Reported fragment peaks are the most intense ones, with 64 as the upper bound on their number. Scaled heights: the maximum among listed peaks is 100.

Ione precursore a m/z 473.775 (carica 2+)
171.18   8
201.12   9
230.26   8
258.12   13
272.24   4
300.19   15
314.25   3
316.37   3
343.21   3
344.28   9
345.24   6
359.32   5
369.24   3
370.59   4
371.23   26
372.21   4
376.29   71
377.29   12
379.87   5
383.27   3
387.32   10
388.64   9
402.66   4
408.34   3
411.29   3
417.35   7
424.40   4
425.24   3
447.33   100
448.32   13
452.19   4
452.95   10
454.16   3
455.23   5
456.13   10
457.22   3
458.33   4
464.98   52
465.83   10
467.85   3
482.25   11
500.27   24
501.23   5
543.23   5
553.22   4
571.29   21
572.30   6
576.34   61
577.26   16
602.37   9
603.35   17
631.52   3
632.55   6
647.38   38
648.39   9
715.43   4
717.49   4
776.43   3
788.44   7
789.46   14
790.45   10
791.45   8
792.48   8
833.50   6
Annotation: b2 at 171.18 | a3 at 272.24 | b3 at 300.19 | a4 at 343.21 | y1-17 at 359.32 | b4 at 371.23 | b4 isotope at 372.21 | y1 at 376.29 | y1 isotope at 377.29 | y2 at 447.33 | y2 isotope at 448.32 | prec-18^2+ at 464.98 | b5-18 at 482.25 | b5 at 500.27 | b5 isotope at 501.23 | b6-18 at 553.22 | b6 at 571.29 | b6 isotope at 572.30 | y3 at 576.34 | y3 isotope at 577.26 | y4 at 647.38 | y4 isotope at 648.39 | y5 at 776.43 | y6 at 833.50
Putative peptide: IGEAEAK(tmt) (99%)
Elemental formula: C38[13C]4H72N9[15N]O14; Intensity explained: 67%; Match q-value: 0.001; Protein: Flotillin-1 (FLOT1, O75955); Residues: 178-184; Observed mass: 945.535 Da; Order not fixed by the main ion series: none

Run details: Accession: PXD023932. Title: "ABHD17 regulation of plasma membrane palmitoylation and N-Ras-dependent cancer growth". The sample was taken from Homo sapiens. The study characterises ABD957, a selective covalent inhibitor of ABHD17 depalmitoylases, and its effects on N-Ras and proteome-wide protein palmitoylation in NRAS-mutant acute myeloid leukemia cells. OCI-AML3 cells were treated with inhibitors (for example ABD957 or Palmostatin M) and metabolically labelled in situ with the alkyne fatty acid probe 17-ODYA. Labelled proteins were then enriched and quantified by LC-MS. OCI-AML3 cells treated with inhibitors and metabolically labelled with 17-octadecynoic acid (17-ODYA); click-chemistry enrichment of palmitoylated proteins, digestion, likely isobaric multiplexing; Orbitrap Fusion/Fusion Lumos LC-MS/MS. Experimental condition: strain: OCI-AML3; material: cells. Proteolysis was carried out with trypsin. Fragmented by CID. Low-resolution MS/MS; allow 0.5 m/z on fragment masses.